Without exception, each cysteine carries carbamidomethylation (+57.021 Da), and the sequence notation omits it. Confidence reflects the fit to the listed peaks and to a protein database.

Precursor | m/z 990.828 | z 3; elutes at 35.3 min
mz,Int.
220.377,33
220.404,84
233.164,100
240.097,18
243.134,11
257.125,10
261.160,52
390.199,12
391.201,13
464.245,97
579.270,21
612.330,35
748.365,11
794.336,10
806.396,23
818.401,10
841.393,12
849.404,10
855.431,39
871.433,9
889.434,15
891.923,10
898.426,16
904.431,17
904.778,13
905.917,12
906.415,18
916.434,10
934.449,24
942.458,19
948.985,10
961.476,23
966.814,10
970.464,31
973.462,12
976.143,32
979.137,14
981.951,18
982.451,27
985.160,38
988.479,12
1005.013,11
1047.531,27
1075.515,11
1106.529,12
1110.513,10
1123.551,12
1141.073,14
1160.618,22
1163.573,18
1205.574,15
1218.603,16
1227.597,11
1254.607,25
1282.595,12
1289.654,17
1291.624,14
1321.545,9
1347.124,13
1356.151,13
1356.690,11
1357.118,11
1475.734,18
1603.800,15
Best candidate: FLEQQNQVLQTKWELLQQVDTSTR and a calcium ion in place of two protons (+37.947 Da), position not fixed by the fragments
P(correct): 0.40
Alternatives: n/a
Measured neutral mass: 2969.462 Da
Peak assignments: 233.164 -> a2 | 261.160 -> b2 | 464.245 -> y4 | 579.270 -> y5 | 748.365 -> b12^2+ | 806.396 -> y7 | 841.393 -> b13^2+ | 905.917 -> b14^2+ | 906.415 -> b14^2+ 13C | 916.434 -> y8-H2O | 934.449 -> y8 | 985.160 -> precursor-NH3^3+ | 1047.531 -> y9 | 1160.618 -> y10 | 1289.654 -> y11 | 1347.124 -> y22-NH3^2+ | 1475.734 -> y12 | 1603.800 -> y13

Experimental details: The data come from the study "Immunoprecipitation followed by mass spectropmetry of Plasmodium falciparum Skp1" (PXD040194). The sample was obtained from Plasmodium falciparum 3D7. Digestion enzyme: trypsin. The instrument in this experiment was Q Exactive HF; ions were fragmented by HCD.